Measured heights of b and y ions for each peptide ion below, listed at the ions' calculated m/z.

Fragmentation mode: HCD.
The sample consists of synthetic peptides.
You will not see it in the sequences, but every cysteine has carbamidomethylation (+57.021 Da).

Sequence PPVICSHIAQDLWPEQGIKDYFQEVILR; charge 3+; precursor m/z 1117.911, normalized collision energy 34
add_peak(175.119, 3643) [y1]
add_peak(288.203, 784) [y2]
add_peak(294.181, 1725) [b3]
add_peak(452.739, 1191) [b8++]
add_peak(500.355, 1200) [y4]
add_peak(609.800, 10000) [b11++]
add_peak(666.342, 3538) [b12++]
add_peak(759.382, 1218) [b13++]
add_peak(791.387, 2126) [b7]
add_peak(904.471, 1827) [b8]
add_peak(917.989, 4998) [y15++]
add_peak(1011.028, 1277) [y16++]
add_peak(1067.570, 3076) [y17++]
add_peak(1067.588, 3076) [y8]
add_peak(1182.615, 2939) [y9]
add_peak(1310.710, 2676) [y10]
add_peak(1331.678, 1342) [b12]
add_peak(1423.794, 1169) [y11]
add_peak(1480.816, 2026) [y12]
add_peak(1834.970, 3547) [y15]

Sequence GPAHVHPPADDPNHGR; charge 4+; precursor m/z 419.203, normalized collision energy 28
add_peak(155.081, 1268) [b2]
add_peak(175.119, 269) [y1]
add_peak(185.103, 1246) [y3++]
add_peak(226.119, 381) [b3]
add_peak(232.140, 1202) [y2]
add_peak(242.125, 369) [y4++]
add_peak(290.651, 10000) [y5++]
add_peak(300.156, 1015) [b6++]
add_peak(326.818, 778) [y9+++]
add_peak(348.165, 1103) [y6++]
add_peak(348.682, 468) [b7++]
add_peak(359.169, 6704) [y10+++]
add_peak(363.178, 761) [b4]
add_peak(369.199, 2688) [y3]
add_peak(404.855, 255) [y11+++]
add_peak(437.878, 186) [y12+++]
add_peak(441.197, 472) [y8++]
add_peak(462.246, 1211) [b5]
add_peak(483.242, 1796) [y4]
add_peak(483.564, 1620) [y13+++]
add_peak(489.723, 4133) [y9++]
add_peak(507.243, 2257) [y14+++]
add_peak(538.249, 5127) [y10++]
add_peak(547.754, 6807) [b11++]
add_peak(580.295, 1957) [y5]
add_peak(596.281, 517) [b12++]
add_peak(599.305, 5386) [b6]
add_peak(606.779, 652) [y11++]
add_peak(653.302, 488) [b13++]
add_peak(695.322, 179) [y6]
add_peak(696.358, 280) [b7]
add_peak(810.349, 299) [y7]
add_peak(881.386, 458) [y8]
add_peak(978.439, 328) [y9]

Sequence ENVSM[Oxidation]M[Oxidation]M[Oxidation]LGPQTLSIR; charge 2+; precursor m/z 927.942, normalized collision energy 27
add_peak(175.119, 2600) [y1]
add_peak(244.093, 1897) [b2]
add_peak(288.203, 1530) [y2]
add_peak(343.161, 771) [b3]
add_peak(375.235, 6245) [y3]
add_peak(430.193, 327) [b4]
add_peak(488.319, 1970) [y4]
add_peak(577.229, 298) [b5]
add_peak(589.367, 2620) [y5]
add_peak(639.831, 614) [y11++]
add_peak(713.349, 990) [y12++]
add_peak(724.264, 249) [b6]
add_peak(756.865, 1876) [y13++]
add_peak(806.399, 1061) [y14++]
add_peak(814.478, 4907) [y7]
add_peak(863.420, 315) [y15++]
add_peak(871.299, 399) [b7]
add_peak(871.500, 10000) [y8]
add_peak(984.383, 711) [b8]
add_peak(984.584, 2786) [y9]
add_peak(1041.405, 437) [b9]
add_peak(1131.619, 1564) [y10]
add_peak(1278.654, 1414) [y11]
add_peak(1425.690, 378) [y12]
add_peak(1480.648, 186) [b13]
add_peak(1512.722, 1002) [y13]

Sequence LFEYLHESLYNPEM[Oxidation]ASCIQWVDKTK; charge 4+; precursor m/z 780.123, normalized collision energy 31
add_peak(147.113, 2208) [y1]
add_peak(248.160, 1952) [y2]
add_peak(261.160, 3684) [b2]
add_peak(376.255, 2145) [y3]
add_peak(390.202, 654) [b3]
add_peak(491.282, 3960) [y4]
add_peak(510.245, 717) [b8++]
add_peak(553.266, 715) [b4]
add_peak(570.273, 3008) [y14+++]
add_peak(589.305, 546) [y9++]
add_peak(590.351, 3496) [y5]
add_peak(632.821, 1357) [y10++]
add_peak(648.319, 669) [b10++]
add_peak(666.350, 663) [b5]
add_peak(668.340, 1163) [y11++]
add_peak(741.858, 2905) [y12++]
add_peak(776.430, 5239) [y6]
add_peak(803.409, 2173) [b6]
add_peak(806.379, 1224) [y13++]
add_peak(854.905, 10000) [y14++]
add_peak(904.489, 3906) [y7]
add_peak(911.927, 1292) [y15++]
add_peak(932.451, 2295) [b7]
add_peak(993.458, 845) [y16++]
add_peak(1017.573, 1836) [y8]
add_peak(1019.483, 3752) [b8]
add_peak(1132.567, 2886) [b9]
add_peak(1158.038, 566) [y19++]
add_peak(1177.603, 2007) [y9]
add_peak(1264.635, 2264) [y10]
add_peak(1295.631, 1753) [b10]
add_peak(1335.673, 1938) [y11]
add_peak(1409.674, 1992) [b11]
add_peak(1482.708, 755) [y12]

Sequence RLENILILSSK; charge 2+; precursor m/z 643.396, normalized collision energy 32
add_peak(147.113, 3628) [y1]
add_peak(234.145, 6338) [y2]
add_peak(270.192, 201) [b2]
add_peak(313.685, 780) [b5++]
add_peak(321.177, 8032) [y3]
add_peak(370.227, 3018) [b6++]
add_peak(399.235, 841) [b3]
add_peak(426.769, 1827) [b7++]
add_peak(434.261, 4946) [y4]
add_peak(483.311, 430) [b8++]
add_peak(513.278, 1102) [b4]
add_peak(526.827, 406) [b9++]
add_peak(547.345, 1659) [y5]
add_peak(626.362, 5684) [b5]
add_peak(660.429, 637) [y6]
add_peak(739.446, 9238) [b6]
add_peak(773.513, 77) [y7]
add_peak(852.530, 10000) [b7]
add_peak(887.556, 215) [y8]
add_peak(965.614, 5054) [b8]
add_peak(1016.599, 146) [y9]
add_peak(1052.646, 3079) [b9]
add_peak(1129.683, 201) [y10]
add_peak(1139.678, 1473) [b10]

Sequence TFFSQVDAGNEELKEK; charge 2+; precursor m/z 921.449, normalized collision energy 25
add_peak(147.113, 545) [y1]
add_peak(249.123, 2642) [b2]
add_peak(276.155, 1365) [y2]
add_peak(396.192, 1527) [b3]
add_peak(404.250, 1440) [y3]
add_peak(483.224, 941) [b4]
add_peak(517.334, 1206) [y4]
add_peak(611.282, 2113) [b5]
add_peak(646.377, 815) [y5]
add_peak(680.341, 519) [y12++]
add_peak(710.351, 2426) [b6]
add_peak(723.857, 4019) [y13++]
add_peak(775.420, 586) [y6]
add_peak(797.391, 10000) [y14++]
add_peak(825.378, 2053) [b7]
add_peak(848.397, 254) [b15++]
add_peak(870.926, 622) [y15++]
add_peak(889.463, 660) [y7]
add_peak(896.415, 750) [b8]
add_peak(946.484, 3210) [y8]
add_peak(1017.521, 4209) [y9]
add_peak(1132.548, 7832) [y10]
add_peak(1231.616, 4111) [y11]
add_peak(1359.675, 1056) [y12]
add_peak(1438.649, 258) [b13]
add_peak(1446.707, 900) [y13]
add_peak(1566.743, 282) [b14]
add_peak(1593.776, 301) [y14]

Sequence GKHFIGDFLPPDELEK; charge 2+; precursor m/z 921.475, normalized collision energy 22
add_peak(147.113, 251) [y1]
add_peak(470.251, 1526) [b4]
add_peak(518.282, 601) [y4]
add_peak(583.335, 2659) [b5]
add_peak(640.357, 595) [b6]
add_peak(730.362, 345) [y6]
add_peak(755.383, 1749) [b7]
add_peak(783.901, 340) [b14++]
add_peak(827.415, 10000) [y7]
add_peak(828.917, 7090) [y14++]
add_peak(848.422, 2905) [b15++]
add_peak(902.452, 593) [b8]
add_peak(940.499, 414) [y8]
add_peak(1015.536, 8452) [b9]
add_peak(1087.567, 1179) [y9]
add_peak(1259.615, 2612) [y11]
add_peak(1324.668, 634) [b12]
add_peak(1372.699, 1031) [y12]
add_peak(1519.768, 408) [y13]

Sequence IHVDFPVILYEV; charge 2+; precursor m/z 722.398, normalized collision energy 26
add_peak(118.086, 162) [y1]
add_peak(247.129, 1819) [y2]
add_peak(251.150, 551) [b2]
add_peak(350.219, 445) [b3]
add_peak(355.187, 296) [b6++]
add_peak(404.721, 677) [b7++]
add_peak(410.192, 2034) [y3]
add_peak(461.263, 4668) [b8++]
add_peak(465.246, 444) [b4]
add_peak(517.805, 4072) [b9++]
add_peak(523.276, 571) [y4]
add_peak(599.337, 663) [b10++]
add_peak(612.314, 2268) [b5]
add_peak(636.360, 306) [y5]
add_peak(663.858, 162) [b11++]
add_peak(709.367, 367) [b6]
add_peak(808.435, 4868) [b7]
add_peak(832.482, 190) [y7]
add_peak(921.519, 10000) [b8]
add_peak(1034.603, 8706) [b9]
add_peak(1197.667, 2173) [b10]
add_peak(1326.709, 390) [b11]

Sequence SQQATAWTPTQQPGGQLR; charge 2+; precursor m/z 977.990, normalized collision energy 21
add_peak(175.119, 521) [y1]
add_peak(216.098, 323) [b2]
add_peak(288.203, 356) [y2]
add_peak(344.156, 827) [b3]
add_peak(415.194, 1423) [b4]
add_peak(516.241, 1109) [b5]
add_peak(587.278, 1981) [b6]
add_peak(627.357, 5205) [y6]
add_peak(755.416, 1188) [y7]
add_peak(773.358, 2786) [b7]
add_peak(870.445, 1434) [y16++]
add_peak(874.405, 4138) [b8]
add_peak(883.474, 282) [y8]
add_peak(971.458, 123) [b9]
add_peak(1072.506, 231) [b10]
add_peak(1081.575, 10000) [y10]
add_peak(1182.623, 5825) [y11]
add_peak(1200.564, 604) [b11]
add_peak(1328.623, 1958) [b12]
add_peak(1368.702, 3718) [y12]
add_peak(1439.739, 1426) [y13]
add_peak(1540.787, 1083) [y14]
add_peak(1611.824, 378) [y15]
add_peak(1780.861, 139) [b17]

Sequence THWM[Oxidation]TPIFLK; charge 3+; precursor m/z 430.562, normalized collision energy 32
add_peak(147.113, 7285) [y1]
add_peak(204.136, 330) [y3++]
add_peak(239.114, 7676) [b2]
add_peak(260.197, 5537) [y2]
add_peak(286.618, 1045) [b4++]
add_peak(309.205, 2515) [y5++]
add_peak(337.142, 494) [b5++]
add_peak(407.265, 10000) [y3]
add_peak(425.193, 5073) [b3]
add_peak(442.210, 458) [b7++]
add_peak(520.349, 5054) [y4]
add_peak(572.229, 3506) [b4]
add_peak(617.402, 8203) [y5]
add_peak(673.276, 1432) [b5]
add_peak(718.450, 464) [y6]